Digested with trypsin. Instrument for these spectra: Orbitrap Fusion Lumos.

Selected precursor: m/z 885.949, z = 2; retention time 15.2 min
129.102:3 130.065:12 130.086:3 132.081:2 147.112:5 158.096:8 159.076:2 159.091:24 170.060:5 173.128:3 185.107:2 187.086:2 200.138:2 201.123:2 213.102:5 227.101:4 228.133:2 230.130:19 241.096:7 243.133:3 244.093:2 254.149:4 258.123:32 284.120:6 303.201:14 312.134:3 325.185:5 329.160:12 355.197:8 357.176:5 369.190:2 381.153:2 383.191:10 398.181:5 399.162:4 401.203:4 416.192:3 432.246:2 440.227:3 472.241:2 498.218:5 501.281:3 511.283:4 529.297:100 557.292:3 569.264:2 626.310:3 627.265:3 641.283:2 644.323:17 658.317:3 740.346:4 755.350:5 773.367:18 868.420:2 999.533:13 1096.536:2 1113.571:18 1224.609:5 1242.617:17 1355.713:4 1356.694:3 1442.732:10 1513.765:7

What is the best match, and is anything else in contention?
WAASLENLLEDPEGVK
Assignment confidence: 99%

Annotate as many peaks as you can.
147.112: y1 | 303.201: y3 | 432.246: y4 | 529.297: y5 | 644.323: y6 | 773.367: y7 | 999.533: y9 | 1113.571: y10 | 557.292: y10^2+ | 1355.713: y12 | 1442.732: y13 | 1513.765: y14 | 258.123: b2 | 329.160: b3 | 416.192: b4 | 658.317: b6 | 129.102: y1-H2O | 130.086: y1-NH3 | 511.283: y5-H2O | 626.310: y6-H2O | 398.181: b4-H2O | 868.420: b8-NH3 | 230.130: a2 | 159.076: int AS | 173.128: int SL-CO | 200.138: int NL-CO | 201.123: int SL | 227.101: int PE | 228.133: int NL | 243.133: int LE | 244.093: int EN | 357.176: int LEN | 383.191: int PEGV | 401.203: int ASLE | 159.091: Imm-W

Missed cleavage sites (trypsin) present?
No.